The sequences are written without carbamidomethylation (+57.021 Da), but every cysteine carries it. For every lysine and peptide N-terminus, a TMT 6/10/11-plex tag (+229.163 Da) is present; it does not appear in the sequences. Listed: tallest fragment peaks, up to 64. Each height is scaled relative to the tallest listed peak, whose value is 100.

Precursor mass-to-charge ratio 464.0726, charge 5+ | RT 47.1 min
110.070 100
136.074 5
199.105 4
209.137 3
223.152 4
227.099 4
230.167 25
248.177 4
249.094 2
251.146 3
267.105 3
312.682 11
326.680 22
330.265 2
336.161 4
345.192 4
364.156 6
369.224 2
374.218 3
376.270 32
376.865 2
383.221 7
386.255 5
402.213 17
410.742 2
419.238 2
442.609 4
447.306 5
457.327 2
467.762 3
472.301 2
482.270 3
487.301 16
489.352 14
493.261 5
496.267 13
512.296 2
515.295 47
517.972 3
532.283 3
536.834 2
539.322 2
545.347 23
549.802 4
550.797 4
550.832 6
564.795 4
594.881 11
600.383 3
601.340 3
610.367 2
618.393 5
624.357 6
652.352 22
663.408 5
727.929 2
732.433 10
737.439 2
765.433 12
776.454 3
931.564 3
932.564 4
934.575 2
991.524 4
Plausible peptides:
- N[+0.9840]GLHLPEHVKNEIK (near certain, 99%)
Mods: deamidation on N1
Formula: C96[13C]12H177N24[15N]3O28
Mass error: -13.1 ppm
Cleavages seen: 13 of 13
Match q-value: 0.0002
From protein: Neurolysin, mitochondrial (Nln, Q91YP2)
Organism: Mus musculus
Observed mass: 2315.327 Da
Interpreted peaks: 110.070 is imm. H | 199.105 is internal-PE-CO | 223.152 is internal-LH-CO | 227.099 is internal-PE | 230.167 is tag ion | 249.094 is internal-EH-H2O | 251.146 is internal-LH | 267.105 is internal-EH | 326.680 is b4++ | 345.192 is b1 | 364.156 is internal-PEH | 374.218 is a2 | 376.270 is y1 | 376.865 is b8+++ | 383.221 is b5++ | 402.213 is b2 | 442.609 is y7+++ | 457.327 is internal-VK | 472.301 is internal-KN | 487.301 is a3 | 489.352 is y2 | 496.267 is b7++ | 515.295 is b3 | 517.972 is y9+++ | 536.834 is y5-NH3++ | 545.347 is y5++ | 564.795 is b8++ | 594.881 is y6++ | 600.383 is y3-H2O | 601.340 is internal-KNE | 618.393 is y3 | 624.357 is a4 | 652.352 is b4 | 663.408 is y7++ | 727.929 is y8++ | 732.433 is y4 | 737.439 is a5 | 765.433 is b5 | 776.454 is y9++ | 991.524 is b7

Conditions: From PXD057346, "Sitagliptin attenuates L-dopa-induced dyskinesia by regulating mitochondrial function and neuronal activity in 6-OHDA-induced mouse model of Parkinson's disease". Species: Mus musculus. Sample details: run type: fraction series; material: striatum; mixed conditions: vehicle + L-dopa and sitagliptin + L-dopa; fraction: fraction 01. Enzyme used for proteolysis: trypsin. Fragment spectra were generated by HCD and measured on Orbitrap Exploris 240.